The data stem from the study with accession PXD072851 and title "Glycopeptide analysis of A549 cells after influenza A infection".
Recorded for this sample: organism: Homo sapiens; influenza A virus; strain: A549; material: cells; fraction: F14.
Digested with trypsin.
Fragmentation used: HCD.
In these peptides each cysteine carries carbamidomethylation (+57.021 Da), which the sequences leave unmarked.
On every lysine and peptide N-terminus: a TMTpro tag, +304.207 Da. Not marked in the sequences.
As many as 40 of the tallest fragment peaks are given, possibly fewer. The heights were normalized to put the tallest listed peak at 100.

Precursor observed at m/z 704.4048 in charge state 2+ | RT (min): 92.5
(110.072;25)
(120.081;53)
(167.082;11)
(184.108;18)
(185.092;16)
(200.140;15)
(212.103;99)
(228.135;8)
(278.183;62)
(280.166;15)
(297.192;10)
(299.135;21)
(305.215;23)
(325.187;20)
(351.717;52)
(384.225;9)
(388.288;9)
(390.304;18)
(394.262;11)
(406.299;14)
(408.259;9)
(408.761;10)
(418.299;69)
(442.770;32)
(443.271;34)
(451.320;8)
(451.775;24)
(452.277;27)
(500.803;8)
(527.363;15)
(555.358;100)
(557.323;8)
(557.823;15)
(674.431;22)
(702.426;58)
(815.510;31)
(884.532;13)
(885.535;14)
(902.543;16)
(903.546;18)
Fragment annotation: no assignments
What it could be: none found